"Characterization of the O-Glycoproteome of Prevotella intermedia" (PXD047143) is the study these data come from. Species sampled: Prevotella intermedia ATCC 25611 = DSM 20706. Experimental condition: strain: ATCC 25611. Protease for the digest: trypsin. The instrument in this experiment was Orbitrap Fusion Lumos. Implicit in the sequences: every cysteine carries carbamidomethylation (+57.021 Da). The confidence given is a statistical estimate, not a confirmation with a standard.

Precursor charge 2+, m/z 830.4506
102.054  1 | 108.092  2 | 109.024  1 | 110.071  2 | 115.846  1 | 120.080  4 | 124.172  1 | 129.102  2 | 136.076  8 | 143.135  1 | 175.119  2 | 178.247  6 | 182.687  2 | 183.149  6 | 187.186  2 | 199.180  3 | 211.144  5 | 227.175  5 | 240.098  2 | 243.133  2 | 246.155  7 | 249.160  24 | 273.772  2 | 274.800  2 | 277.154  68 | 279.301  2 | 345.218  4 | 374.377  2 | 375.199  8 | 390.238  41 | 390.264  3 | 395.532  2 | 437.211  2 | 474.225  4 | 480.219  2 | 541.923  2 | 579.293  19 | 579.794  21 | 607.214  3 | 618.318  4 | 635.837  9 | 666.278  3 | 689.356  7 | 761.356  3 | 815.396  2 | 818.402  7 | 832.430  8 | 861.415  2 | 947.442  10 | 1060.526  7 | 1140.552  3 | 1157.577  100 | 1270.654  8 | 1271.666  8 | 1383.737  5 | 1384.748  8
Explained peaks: imm(E) (102.054) | imm(Y) (136.076) | y1+ (175.119) | int LP-CO (183.149) | int LL-CO (199.180) | int LP (211.144) | int LL (227.175) | int IE (243.133) | y2+ (246.155) | a2+ (249.160) | b2+ (277.154) | y3+ (375.199) | b3+ (390.238) | y8++ (474.225) | y10++ (579.293) | y10++ isotope (579.794) | y5+ (618.318) | y11++ (635.837) | y6+ (689.356) | y7+ (818.402) | y8+ (947.442) | y9+ (1060.526) | y10-NH3+ (1140.552) | y10+ (1157.577) | y11+ (1270.654) | y11+ isotope (1271.666) | y12+ (1383.737) | y12+ isotope (1384.748)
Possible peptides:
- YLLLPIEEAKDEAR	99%
PTMs: none
Chemical formula: C75H122N18O24
Calculated monoisotopic mass: 1658.8879 Da
Precursor neutral mass: 1658.887 Da